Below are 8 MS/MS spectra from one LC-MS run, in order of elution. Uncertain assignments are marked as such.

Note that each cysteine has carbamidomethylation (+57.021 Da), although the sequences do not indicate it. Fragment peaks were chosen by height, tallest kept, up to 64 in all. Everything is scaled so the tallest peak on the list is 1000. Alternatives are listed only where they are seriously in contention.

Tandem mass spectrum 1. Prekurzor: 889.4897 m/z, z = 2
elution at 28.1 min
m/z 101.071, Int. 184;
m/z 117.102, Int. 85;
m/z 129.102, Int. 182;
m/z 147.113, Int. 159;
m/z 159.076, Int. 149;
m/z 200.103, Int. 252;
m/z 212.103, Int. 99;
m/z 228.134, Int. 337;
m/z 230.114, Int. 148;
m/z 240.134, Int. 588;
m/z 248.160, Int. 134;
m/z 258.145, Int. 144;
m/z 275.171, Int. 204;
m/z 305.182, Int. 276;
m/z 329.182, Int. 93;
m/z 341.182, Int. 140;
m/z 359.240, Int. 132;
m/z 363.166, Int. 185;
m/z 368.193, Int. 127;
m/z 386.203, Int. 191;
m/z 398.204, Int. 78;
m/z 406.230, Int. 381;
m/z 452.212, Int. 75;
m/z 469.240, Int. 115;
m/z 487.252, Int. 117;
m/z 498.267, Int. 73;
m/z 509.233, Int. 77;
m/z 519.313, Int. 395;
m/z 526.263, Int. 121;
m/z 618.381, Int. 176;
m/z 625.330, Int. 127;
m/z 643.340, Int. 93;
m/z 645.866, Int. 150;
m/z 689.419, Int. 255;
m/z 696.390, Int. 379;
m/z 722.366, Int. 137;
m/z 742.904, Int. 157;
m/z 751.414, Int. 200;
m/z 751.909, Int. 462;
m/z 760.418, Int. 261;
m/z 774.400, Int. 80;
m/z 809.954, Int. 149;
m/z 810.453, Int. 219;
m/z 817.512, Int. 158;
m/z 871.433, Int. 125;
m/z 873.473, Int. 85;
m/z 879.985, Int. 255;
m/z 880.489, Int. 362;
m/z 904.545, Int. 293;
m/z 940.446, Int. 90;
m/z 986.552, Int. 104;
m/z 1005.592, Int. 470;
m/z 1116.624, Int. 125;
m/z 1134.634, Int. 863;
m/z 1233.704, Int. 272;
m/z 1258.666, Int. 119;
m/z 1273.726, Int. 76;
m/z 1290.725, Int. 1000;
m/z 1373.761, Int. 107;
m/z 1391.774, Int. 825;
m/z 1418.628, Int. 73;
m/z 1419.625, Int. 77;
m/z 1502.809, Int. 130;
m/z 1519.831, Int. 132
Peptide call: GTVQTGVETSKAVLTGTK picked at isotope +1 (99%)
Intensity explained: 83%
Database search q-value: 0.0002
Order not fixed by the main ion series: G1-T2
Fragment ions: 101.071 (Imm-Q) | 129.102 (y1-H2O) | 147.113 (y1) | 159.076 (b2) | 212.103 (internal QT-H2O) | 228.134 (internal VQ) | 230.114 (internal QT) | 240.134 (b3-H2O) | 248.160 (y2) | 258.145 (b3) | 305.182 (y3) | 329.182 (internal TVQ) | 368.193 (b4-H2O) | 386.203 (b4) | 406.230 (y4) | 469.240 (b5-H2O) | 487.252 (b5) | 519.313 (y5) | 526.263 (b6-H2O) | 618.381 (y6) | 625.330 (b7-H2O) | 643.340 (b7) | 645.866 (y13²⁺) | 689.419 (y7) | 696.390 (y14²⁺) | 751.414 (y15-H2O²⁺) | 751.909 (y15-NH3²⁺) | 760.418 (y15²⁺) | 809.954 (y16²⁺) | 810.453 (y16²⁺ iso1) | 817.512 (y8) | 879.985 (parent-H2O²⁺) | 880.489 (parent-H2O²⁺ iso1) | 904.545 (y9) | 1005.592 (y10) | 1116.624 (y11-H2O) | 1134.634 (y11) | 1233.704 (y12) | 1258.666 (b13) | 1290.725 (y13) | 1373.761 (y14-H2O) | 1391.774 (y14) | 1502.809 (y15-NH3) | 1519.831 (y15)

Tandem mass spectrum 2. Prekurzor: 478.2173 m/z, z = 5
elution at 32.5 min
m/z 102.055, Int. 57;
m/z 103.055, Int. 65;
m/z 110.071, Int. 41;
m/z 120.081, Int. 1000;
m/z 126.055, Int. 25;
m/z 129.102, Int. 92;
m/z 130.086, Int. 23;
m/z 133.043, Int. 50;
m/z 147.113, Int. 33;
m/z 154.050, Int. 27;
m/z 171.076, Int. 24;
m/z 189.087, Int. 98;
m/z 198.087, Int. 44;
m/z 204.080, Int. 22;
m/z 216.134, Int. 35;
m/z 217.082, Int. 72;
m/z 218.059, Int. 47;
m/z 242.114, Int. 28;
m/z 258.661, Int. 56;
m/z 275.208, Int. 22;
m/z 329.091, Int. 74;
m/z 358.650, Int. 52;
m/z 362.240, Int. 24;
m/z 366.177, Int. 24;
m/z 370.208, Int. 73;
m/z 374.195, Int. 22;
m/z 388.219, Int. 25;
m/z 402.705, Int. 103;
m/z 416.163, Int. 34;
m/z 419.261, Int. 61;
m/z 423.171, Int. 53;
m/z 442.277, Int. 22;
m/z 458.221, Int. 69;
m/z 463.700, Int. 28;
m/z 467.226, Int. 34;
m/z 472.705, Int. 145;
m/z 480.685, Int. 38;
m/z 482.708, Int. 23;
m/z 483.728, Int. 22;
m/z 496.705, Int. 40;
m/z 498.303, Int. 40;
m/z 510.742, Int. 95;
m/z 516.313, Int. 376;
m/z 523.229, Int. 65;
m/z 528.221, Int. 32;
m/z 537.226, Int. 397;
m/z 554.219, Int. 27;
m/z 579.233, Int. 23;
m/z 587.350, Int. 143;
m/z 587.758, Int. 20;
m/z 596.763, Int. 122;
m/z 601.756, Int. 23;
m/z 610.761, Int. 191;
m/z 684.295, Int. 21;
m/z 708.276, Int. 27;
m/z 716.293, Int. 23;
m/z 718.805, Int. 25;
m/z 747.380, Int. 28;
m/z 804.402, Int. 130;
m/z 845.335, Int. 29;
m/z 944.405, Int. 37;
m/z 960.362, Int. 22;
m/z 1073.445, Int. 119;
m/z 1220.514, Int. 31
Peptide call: IN(+0.98)HCRFDEFFSEGCAPGSKK (95%)
Intensity explained: 81%
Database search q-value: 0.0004
Order not fixed by the main ion series: I1-H3, C4-D7
Fragment ions: 102.055 (Imm-E) | 110.071 (Imm-H) | 120.081 (Imm-F) | 129.102 (y1-H2O) | 130.086 (y1-NH3) | 133.043 (Imm-C(cam)) | 147.113 (y1) | 189.087 (internal SE-CO) | 216.134 (internal SK) | 217.082 (internal SE) | 218.059 (internal GC) | 242.114 (internal PGS) | 258.661 (y5²⁺) | 275.208 (y2) | 362.240 (y3) | 366.177 (b3) | 370.208 (internal PGSK) | 374.195 (y7²⁺) | 402.705 (y8²⁺) | 419.261 (y4) | 458.221 (y9-H2O²⁺) | 463.700 (b7-H2O²⁺) | 467.226 (y9²⁺) | 472.705 (b7²⁺) | 498.303 (y5-H2O) | 510.742 (y10²⁺) | 516.313 (y5) | 528.221 (b8-H2O²⁺) | 537.226 (b8²⁺) | 579.233 (internal CRFD) | 587.350 (y6) | 601.756 (b9-H2O²⁺) | 610.761 (b9²⁺) | 684.295 (b10²⁺) | 718.805 (b11-H2O²⁺) | 747.380 (y7) | 804.402 (y8) | 944.405 (b7) | 1073.445 (b8) | 1220.514 (b9)

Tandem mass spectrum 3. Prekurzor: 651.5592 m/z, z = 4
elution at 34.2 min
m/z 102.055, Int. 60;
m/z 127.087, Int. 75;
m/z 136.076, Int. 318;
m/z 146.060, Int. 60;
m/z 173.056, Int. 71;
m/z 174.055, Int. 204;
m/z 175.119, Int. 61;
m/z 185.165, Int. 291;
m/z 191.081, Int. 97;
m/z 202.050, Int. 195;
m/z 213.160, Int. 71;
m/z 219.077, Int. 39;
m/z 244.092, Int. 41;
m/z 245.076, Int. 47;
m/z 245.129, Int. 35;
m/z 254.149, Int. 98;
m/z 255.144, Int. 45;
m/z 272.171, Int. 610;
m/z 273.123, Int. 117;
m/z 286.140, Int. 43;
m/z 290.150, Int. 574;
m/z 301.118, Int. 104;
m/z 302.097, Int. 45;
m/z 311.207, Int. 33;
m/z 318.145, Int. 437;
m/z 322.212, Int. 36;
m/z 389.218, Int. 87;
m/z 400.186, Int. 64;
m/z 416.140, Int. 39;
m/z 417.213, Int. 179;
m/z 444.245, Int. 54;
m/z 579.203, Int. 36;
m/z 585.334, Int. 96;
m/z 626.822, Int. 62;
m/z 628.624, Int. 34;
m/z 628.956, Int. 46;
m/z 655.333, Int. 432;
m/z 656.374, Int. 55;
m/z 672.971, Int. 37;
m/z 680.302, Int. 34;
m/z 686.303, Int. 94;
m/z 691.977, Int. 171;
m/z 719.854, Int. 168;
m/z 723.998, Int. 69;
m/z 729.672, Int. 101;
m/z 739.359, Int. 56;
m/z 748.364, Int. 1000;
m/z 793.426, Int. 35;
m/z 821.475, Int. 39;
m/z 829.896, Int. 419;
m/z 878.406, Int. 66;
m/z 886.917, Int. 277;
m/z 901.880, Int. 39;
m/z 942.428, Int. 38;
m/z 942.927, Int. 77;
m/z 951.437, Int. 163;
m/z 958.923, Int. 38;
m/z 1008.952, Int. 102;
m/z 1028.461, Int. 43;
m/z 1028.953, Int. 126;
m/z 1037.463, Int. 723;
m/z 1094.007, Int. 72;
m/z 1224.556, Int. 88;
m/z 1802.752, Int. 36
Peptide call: W(+31.99)VVIGDENYGEGSSREHAALEPR (90%)
Intensity explained: 82%
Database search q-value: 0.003
Order not fixed by the main ion series: W1-V2, S13-E16, A19-E21
Fragment ions: 102.055 (Imm-E) | 136.076 (Imm-Y) | 173.056 (internal GD) | 175.119 (y1) | 185.165 (internal VI-CO) | 191.081 (a1) | 213.160 (internal VI) | 244.092 (internal EN) | 245.076 (internal DE) | 255.144 (y2-NH3) | 272.171 (y2) | 286.140 (internal IGD) | 290.150 (a2) | 302.097 (internal GDE) | 318.145 (b2) | 389.218 (a3) | 416.140 (internal GDEN) | 417.213 (b3) | 585.334 (y5) | 626.822 (y11²⁺) | 655.333 (y12²⁺) | 656.374 (y6) | 672.971 (y18³⁺) | 691.977 (y19³⁺) | 719.854 (y13²⁺) | 729.672 (y20³⁺) | 739.359 (y14-H2O²⁺) | 748.364 (y14²⁺) | 793.426 (y7) | 829.896 (y15²⁺) | 878.406 (y16-NH3²⁺) | 886.917 (y16²⁺) | 942.428 (y17-H2O²⁺) | 942.927 (y17-NH3²⁺) | 951.437 (y17²⁺) | 1008.952 (y18²⁺) | 1028.461 (y19-H2O²⁺) | 1028.953 (y19-NH3²⁺) | 1037.463 (y19²⁺) | 1094.007 (y20²⁺)

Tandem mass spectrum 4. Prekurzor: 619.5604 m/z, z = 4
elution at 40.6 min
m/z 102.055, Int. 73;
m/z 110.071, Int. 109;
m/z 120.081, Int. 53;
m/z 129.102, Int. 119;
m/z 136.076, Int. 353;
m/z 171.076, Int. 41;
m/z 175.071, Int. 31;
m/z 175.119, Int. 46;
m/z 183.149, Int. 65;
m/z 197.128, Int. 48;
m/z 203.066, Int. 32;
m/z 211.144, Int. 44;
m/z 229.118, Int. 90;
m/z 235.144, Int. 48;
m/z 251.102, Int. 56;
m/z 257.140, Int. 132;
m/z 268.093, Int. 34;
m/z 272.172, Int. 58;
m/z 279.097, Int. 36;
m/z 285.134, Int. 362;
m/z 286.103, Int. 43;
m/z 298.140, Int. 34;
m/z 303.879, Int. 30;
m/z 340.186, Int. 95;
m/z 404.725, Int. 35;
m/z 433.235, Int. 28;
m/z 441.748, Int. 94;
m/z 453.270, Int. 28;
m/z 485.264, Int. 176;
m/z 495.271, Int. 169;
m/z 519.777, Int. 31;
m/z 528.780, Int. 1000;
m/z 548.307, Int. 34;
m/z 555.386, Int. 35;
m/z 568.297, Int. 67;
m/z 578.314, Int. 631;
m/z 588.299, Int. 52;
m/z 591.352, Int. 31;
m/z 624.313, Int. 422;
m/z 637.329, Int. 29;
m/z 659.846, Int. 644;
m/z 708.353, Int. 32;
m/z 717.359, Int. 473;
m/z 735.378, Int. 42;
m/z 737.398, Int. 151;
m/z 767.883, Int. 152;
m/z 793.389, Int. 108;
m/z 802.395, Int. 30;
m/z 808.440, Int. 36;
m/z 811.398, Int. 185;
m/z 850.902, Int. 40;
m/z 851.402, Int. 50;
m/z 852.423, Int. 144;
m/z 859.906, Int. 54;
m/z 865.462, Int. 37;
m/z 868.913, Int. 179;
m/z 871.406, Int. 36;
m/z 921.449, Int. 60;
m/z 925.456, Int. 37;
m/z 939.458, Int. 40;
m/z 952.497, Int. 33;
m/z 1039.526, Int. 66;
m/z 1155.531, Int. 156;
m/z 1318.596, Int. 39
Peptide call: HFPIEIDSTDYVSSGPSVRNPR picked at isotope +2 (99%)
Intensity explained: 89%
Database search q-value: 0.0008
Order not fixed by the main ion series: H1-F2, P3-I4, G15-N20
Fragment ions: 102.055 (Imm-E) | 110.071 (Imm-H) | 120.081 (Imm-F) | 136.076 (Imm-Y) | 175.071 (internal SS) | 175.119 (y1) | 183.149 (internal PI-CO) | 203.066 (internal DS) | 211.144 (internal PI) | 229.118 (internal ID) | 251.102 (internal DY-CO) | 257.140 (a2) | 272.172 (y2) | 279.097 (internal DY) | 285.134 (b2) | 340.186 (internal PIE) | 404.725 (y7-NH3²⁺) | 433.235 (y8-NH3²⁺) | 441.748 (y8²⁺) | 453.270 (internal PIEI) | 485.264 (y9²⁺) | 495.271 (b4) | 519.777 (y10-H2O²⁺) | 528.780 (y10²⁺) | 568.297 (internal PIEID) | 578.314 (y11²⁺) | 624.313 (b5) | 659.846 (y12²⁺) | 708.353 (y13-H2O²⁺) | 717.359 (y13²⁺) | 737.398 (b6) | 767.883 (y14²⁺) | 802.395 (y15-H2O²⁺) | 808.440 (y7-NH3) | 811.398 (y15²⁺) | 852.423 (b7) | 859.906 (y16-H2O²⁺) | 865.462 (y8-NH3) | 868.913 (y16²⁺) | 921.449 (b8-H2O) | 925.456 (y17²⁺) | 939.458 (b8) | 952.497 (y9-NH3) | 1039.526 (y10-NH3) | 1155.531 (b10) | 1318.596 (b11)

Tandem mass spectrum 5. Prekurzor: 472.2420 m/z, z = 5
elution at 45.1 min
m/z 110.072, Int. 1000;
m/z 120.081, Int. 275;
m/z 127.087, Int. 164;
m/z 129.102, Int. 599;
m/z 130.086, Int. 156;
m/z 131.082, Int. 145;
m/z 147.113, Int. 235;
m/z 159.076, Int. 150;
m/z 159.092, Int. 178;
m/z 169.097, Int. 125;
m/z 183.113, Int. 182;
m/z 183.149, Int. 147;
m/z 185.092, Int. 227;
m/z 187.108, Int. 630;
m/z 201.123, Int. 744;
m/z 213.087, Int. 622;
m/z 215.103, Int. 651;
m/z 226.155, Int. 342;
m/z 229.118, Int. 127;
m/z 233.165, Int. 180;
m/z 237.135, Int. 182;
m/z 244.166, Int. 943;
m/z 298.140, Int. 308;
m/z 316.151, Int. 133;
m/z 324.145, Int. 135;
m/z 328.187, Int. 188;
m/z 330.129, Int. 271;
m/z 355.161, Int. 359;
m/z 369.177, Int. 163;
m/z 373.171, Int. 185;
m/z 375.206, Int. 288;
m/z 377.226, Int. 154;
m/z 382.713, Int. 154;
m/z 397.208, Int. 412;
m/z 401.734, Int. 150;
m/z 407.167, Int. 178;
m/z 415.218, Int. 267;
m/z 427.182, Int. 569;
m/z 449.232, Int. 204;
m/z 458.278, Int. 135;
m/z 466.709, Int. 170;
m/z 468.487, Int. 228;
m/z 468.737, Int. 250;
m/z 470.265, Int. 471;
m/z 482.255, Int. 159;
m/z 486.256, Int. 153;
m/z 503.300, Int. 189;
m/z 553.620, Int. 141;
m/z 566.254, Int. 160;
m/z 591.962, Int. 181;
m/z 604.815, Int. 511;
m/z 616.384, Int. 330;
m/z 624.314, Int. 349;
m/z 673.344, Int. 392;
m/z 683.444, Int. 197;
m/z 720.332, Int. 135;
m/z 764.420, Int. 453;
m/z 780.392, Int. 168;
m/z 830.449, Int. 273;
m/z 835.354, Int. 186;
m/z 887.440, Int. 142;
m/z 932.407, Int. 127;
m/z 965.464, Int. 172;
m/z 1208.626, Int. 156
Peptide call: VDISAPDVDVHGPDWHLKMPK picked at isotope +1 (99%)
Intensity explained: 76%
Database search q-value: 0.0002
Order not fixed by the main ion series: V1-D2, G12-D14
Fragment ions: 110.072 (Imm-H) | 129.102 (y1-H2O) | 130.086 (y1-NH3) | 131.082 (internal SA-CO) | 147.113 (y1) | 159.076 (internal SA) | 159.092 (Imm-W) | 169.097 (internal AP) | 183.113 (internal IS-H2O) | 185.092 (internal PD-CO) | 187.108 (a2) | 201.123 (internal IS) | 213.087 (internal PD) | 215.103 (b2) | 226.155 (y2-H2O) | 229.118 (internal DI) | 237.135 (internal VH) | 244.166 (y2) | 298.140 (internal DIS-H2O) | 316.151 (internal DIS) | 324.145 (internal WH) | 328.187 (b3) | 330.129 (internal DVD) | 375.206 (y3) | 377.226 (y6²⁺) | 397.208 (b4-H2O) | 407.167 (internal HGPD) | 415.218 (b4) | 427.182 (internal PDVD) | 449.232 (y11³⁺) | 470.265 (y7²⁺) | 482.255 (y12³⁺) | 486.256 (b5) | 503.300 (y4) | 553.620 (y14³⁺) | 591.962 (y15³⁺) | 604.815 (y10²⁺) | 616.384 (y5) | 624.314 (y16³⁺) | 673.344 (y11²⁺) | 780.392 (y13²⁺) | 887.440 (y15²⁺) | 1208.626 (y10)

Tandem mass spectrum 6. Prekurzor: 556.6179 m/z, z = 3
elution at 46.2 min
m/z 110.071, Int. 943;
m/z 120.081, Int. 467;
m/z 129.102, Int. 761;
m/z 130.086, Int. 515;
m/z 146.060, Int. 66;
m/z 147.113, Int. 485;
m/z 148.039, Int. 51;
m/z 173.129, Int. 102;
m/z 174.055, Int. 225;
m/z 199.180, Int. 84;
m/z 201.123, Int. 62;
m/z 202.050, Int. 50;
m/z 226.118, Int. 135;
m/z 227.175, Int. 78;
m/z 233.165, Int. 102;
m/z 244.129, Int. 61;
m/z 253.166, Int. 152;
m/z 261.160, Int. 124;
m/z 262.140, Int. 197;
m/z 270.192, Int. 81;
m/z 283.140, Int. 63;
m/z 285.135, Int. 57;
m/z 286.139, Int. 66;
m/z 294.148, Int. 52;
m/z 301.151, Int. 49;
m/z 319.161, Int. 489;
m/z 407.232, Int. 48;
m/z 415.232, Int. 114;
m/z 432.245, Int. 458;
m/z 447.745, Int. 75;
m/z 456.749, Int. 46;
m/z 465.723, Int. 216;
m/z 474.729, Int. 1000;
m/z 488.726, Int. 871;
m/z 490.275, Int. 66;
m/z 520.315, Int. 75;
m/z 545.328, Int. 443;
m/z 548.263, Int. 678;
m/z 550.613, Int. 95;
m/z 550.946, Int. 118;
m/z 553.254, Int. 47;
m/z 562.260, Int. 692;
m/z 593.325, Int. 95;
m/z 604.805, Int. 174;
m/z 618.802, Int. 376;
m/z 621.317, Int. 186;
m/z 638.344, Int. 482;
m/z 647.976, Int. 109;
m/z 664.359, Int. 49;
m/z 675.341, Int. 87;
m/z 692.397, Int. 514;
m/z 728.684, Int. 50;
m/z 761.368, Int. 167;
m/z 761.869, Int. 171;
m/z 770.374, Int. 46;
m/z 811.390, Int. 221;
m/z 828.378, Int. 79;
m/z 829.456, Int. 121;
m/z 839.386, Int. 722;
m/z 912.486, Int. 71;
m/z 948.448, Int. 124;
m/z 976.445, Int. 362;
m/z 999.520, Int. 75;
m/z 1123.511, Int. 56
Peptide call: LRYGM(+15.99)W(+15.99)HFLLGDK (90%)
Intensity explained: 71%
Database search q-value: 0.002
Order not fixed by the main ion series: L1-R2, Y3-G4, M5-W6
Fragment ions: 110.071 (Imm-H) | 120.081 (Imm-F) | 129.102 (y1-H2O) | 130.086 (y1-NH3) | 147.113 (y1) | 199.180 (internal LL-CO) | 227.175 (internal LL) | 233.165 (internal FL-CO) | 244.129 (y2-H2O) | 253.166 (b2-NH3) | 261.160 (internal FL) | 262.140 (y2) | 270.192 (b2) | 285.135 (internal HF) | 286.139 (internal LGD) | 301.151 (y3-H2O) | 319.161 (y3) | 415.232 (y7²⁺) | 432.245 (y4) | 488.726 (b7²⁺) | 490.275 (b4) | 545.328 (y5) | 550.613 (parent-H2O³⁺) | 550.946 (parent-NH3³⁺) | 553.254 (b8-H2O²⁺) | 562.260 (b8²⁺) | 618.802 (b9²⁺) | 675.341 (b10²⁺) | 692.397 (y6) | 761.368 (b12²⁺) | 761.869 (b12²⁺ iso1) | 811.390 (a6) | 829.456 (y7) | 839.386 (b6) | 948.448 (a7) | 976.445 (b7) | 1123.511 (b8)

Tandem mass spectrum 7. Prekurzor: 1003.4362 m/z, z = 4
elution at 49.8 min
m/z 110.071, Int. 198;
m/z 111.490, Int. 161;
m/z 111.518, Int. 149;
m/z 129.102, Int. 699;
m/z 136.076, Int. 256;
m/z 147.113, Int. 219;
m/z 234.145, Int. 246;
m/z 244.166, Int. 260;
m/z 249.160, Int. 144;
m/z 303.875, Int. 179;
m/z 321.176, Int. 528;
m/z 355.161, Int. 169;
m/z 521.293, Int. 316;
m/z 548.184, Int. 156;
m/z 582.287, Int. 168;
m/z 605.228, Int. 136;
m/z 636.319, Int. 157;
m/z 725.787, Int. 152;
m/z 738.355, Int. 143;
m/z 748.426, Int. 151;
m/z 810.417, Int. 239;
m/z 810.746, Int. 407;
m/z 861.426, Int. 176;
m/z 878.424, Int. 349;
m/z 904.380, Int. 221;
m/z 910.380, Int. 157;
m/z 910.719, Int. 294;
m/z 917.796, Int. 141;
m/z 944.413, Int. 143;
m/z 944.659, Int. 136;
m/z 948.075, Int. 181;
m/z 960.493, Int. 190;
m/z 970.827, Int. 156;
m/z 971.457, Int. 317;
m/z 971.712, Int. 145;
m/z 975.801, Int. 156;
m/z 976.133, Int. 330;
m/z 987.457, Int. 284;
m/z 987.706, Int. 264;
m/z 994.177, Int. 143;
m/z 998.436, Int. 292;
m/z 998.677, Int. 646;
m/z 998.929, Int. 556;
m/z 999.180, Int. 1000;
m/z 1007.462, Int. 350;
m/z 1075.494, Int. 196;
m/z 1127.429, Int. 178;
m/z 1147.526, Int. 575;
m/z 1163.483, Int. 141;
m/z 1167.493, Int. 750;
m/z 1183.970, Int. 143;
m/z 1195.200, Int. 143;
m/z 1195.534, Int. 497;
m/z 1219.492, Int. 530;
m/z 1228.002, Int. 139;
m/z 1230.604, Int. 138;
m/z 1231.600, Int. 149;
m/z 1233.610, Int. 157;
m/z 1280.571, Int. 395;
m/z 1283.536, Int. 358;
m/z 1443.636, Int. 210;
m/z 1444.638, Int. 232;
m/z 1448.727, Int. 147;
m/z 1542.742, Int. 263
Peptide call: VHTECCHGDLLECADDR(+0.98)ADLAKYICENQDSISSK (30%)
Fragment ions: 110.071 (Imm-H) | 129.102 (y1-H2O) | 136.076 (Imm-Y) | 147.113 (y1) | 234.145 (y2) | 321.176 (y3) | 521.293 (y5) | 636.319 (y6) | 878.424 (y8) | 971.457 (y17²⁺) | 998.929 (parent-H2O⁴⁺) | 999.180 (parent-NH3⁴⁺) | 1007.462 (y9) | 1075.494 (y28³⁺) | 1167.493 (y10) | 1280.571 (y11) | 1443.636 (y12) | 1444.638 (y12 iso1)

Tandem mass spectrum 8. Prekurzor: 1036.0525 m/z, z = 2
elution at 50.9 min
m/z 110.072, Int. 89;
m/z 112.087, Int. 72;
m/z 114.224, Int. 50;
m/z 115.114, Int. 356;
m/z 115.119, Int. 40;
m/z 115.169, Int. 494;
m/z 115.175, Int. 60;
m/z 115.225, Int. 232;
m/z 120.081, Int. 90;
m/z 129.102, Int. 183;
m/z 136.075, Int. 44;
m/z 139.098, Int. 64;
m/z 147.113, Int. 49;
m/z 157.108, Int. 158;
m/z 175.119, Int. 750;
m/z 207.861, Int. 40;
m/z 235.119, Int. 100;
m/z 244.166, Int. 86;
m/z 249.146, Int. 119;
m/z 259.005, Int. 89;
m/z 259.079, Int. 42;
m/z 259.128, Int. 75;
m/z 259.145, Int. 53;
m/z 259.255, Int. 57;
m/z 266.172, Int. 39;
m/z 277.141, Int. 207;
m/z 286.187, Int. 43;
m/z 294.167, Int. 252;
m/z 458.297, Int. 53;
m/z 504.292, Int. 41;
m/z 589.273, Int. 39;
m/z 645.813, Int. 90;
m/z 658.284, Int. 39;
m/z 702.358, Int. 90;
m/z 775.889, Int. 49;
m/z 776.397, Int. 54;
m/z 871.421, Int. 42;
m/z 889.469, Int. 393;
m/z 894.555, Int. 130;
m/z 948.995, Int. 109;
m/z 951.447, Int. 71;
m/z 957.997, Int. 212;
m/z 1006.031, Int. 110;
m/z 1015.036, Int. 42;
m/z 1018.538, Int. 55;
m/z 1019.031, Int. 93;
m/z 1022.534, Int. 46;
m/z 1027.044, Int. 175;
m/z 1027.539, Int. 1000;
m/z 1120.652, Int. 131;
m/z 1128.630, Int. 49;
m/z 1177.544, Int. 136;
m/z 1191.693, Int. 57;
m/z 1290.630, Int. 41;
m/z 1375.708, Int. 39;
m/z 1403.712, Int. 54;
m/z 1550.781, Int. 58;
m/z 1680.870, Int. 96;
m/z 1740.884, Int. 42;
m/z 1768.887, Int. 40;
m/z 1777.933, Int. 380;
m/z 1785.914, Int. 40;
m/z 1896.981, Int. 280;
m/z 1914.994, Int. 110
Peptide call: RHP(+15.99)YFYAPELLFFAKR (40%)
Fragment ions: 110.072 (Imm-H) | 112.087 (Imm-R-NH3) | 120.081 (Imm-F) | 136.075 (Imm-Y) | 157.108 (y1-H2O) | 175.119 (y1) | 266.172 (a2) | 277.141 (b2-NH3) | 286.187 (y2-NH3) | 294.167 (b2) | 504.292 (y4-NH3) | 589.273 (b9²⁺) | 645.813 (b10²⁺) | 658.284 (internal P(+15.99)YFYA) | 702.358 (b11²⁺) | 775.889 (b12²⁺) | 776.397 (b12²⁺ iso1) | 889.469 (y14²⁺) | 894.555 (y7) | 948.995 (b15²⁺) | 951.447 (b7) | 957.997 (y15²⁺) | 1027.044 (parent-H2O²⁺) | 1027.539 (parent-NH3²⁺) | 1120.652 (y9) | 1177.544 (b9) | 1191.693 (y10) | 1290.630 (b10) | 1375.708 (a11) | 1403.712 (b11) | 1550.781 (b12) | 1740.884 (a14) | 1768.887 (b14) | 1777.933 (y14) | 1896.981 (b15) | 1914.994 (y15)

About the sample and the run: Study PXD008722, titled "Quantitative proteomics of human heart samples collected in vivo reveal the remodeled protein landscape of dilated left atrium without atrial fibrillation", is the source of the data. The sample was prepared from Homo sapiens. Experimental condition: material: right atrium biopsy; clinical group: mitral valve regurgitation; fraction: 7. Proteins were digested with trypsin. The mass spectrometer used was Q Exactive, with HCD as the fragmentation method.